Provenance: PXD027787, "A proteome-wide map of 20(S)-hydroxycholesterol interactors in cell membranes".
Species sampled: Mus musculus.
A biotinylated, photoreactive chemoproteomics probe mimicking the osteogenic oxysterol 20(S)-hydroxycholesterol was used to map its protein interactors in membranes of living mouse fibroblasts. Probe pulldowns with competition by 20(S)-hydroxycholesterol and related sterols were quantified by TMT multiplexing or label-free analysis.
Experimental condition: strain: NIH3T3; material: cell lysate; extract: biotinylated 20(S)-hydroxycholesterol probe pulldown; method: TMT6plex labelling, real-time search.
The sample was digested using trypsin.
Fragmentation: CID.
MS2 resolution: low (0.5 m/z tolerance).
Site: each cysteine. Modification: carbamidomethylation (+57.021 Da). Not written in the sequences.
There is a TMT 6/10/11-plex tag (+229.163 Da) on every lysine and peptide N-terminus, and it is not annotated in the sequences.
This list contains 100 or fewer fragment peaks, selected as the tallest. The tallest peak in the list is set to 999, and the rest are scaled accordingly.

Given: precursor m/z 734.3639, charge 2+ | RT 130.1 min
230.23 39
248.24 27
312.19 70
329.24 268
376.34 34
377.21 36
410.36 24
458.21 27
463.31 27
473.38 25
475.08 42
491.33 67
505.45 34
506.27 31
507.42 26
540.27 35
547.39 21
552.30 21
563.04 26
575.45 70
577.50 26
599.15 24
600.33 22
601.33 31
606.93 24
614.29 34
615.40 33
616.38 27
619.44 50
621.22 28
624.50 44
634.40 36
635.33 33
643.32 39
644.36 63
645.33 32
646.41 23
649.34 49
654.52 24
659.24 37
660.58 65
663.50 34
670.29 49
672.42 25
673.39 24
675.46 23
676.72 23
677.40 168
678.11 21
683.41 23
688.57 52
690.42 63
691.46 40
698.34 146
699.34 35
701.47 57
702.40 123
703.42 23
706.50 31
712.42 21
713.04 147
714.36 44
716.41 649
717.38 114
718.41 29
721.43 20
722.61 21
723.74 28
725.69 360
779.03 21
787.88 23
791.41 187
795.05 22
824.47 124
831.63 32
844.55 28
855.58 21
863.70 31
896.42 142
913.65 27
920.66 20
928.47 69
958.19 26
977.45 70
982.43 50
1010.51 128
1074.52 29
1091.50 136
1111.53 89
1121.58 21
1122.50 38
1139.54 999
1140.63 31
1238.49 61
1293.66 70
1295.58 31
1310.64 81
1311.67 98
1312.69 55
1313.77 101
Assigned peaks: 329.24 -> y3, 458.21 -> y4, 644.36 -> y5, 791.41 -> y6, 977.45 -> y8, 1091.50 -> y9, 377.21 -> b1, 491.33 -> b2, 677.40 -> b4, 824.47 -> b5, 1010.51 -> b6, 1139.54 -> b7, 1293.66 -> b9, 312.19 -> y3-NH3, 1074.52 -> y9-NH3, 473.38 -> b2-H2O, 1121.58 -> b7-H2O, 1122.50 -> b7-NH3, 463.31 -> a2, 649.34 -> a4, 1111.53 -> a7, 725.69 -> prec-H2O++, 645.33 -> y5 M+1, 1140.63 -> b7 M+1
Sequences that fit:
1. FNGEFWEPGR [99%]
Modified residues: only the fixed ones; Precursor mass error: -0.9 ppm; Matched intensity: 45%; Protein match: CD109 antigen (Cd109, Q8R422); Residues: 1025-1034; Species: Mus musculus; Precursor neutral mass: 1466.713 Da